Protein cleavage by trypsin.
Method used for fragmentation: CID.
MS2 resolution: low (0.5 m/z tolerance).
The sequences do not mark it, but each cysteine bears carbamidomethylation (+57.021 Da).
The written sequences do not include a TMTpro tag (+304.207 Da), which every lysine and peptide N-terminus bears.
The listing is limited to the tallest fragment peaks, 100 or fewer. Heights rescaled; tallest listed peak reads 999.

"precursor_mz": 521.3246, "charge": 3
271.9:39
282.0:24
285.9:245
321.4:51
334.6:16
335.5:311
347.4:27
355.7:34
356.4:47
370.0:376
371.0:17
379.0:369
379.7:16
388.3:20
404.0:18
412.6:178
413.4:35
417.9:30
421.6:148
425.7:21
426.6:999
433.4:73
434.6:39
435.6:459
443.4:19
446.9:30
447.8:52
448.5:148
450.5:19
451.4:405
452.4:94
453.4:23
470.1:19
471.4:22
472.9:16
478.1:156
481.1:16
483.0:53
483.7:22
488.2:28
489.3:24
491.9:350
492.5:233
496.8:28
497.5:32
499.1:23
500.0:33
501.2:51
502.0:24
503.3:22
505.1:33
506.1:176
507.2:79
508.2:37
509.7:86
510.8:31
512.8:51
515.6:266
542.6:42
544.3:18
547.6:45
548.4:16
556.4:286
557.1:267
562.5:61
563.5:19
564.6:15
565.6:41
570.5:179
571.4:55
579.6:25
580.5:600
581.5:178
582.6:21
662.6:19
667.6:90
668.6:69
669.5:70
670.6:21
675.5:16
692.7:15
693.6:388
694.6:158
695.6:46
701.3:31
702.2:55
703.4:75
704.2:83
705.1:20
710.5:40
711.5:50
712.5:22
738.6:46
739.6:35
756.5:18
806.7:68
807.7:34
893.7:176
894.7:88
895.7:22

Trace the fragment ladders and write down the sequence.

Precursor record: m/z 521.3246 | charge 3+ | neutral mass 1560.952 Da.

y ladder from the C-terminus, baseline water + proton = 19.018:
y1 451.4: +432.4 = K(+304.21)
y2 580.5: +129.1 = E
y3 693.6: +113.1 = L/I
y4 806.7: +113.1 = L/I
y5 893.7: +87.0 = S
The gap from the last y ion to the whole peptide (MH+) is 668.3, which corresponds to a stretch that the mass alone does not identify

b-ion ladder, read starting at the N-terminus, from a single proton (1.007):
b1 433.4: +432.4 = Q with the terminal +304.21
b2 570.5: +137.1 = H
b3 669.5: +99.0 = V

We match the spectrum to QHVSIIEK, calculated mass 1560.948 Da. The ladders do not distinguish L from I.

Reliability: 99%
Assigned peaks:
ion	m/z
b5-H2O++	426.6
y2	580.5
b5++	435.6
y1	451.4
y3	693.6
b4-H2O++	370.0
b4++	379.0
b6++	491.9
b3++	335.5
b7++	556.4
parent-H2O+++	515.6
b2++	285.9
b2	570.5
y2 M+1	581.5
y5	893.7
y3 M+1	694.6
y1 M+1	452.4
y5 M+1	894.7
b1	433.4
b3	669.5
y4	806.7
y2-H2O	562.5
b2 M+1	571.4
y4 M+1	807.7
b3 M+1	670.6
y2-H2O M+1	563.5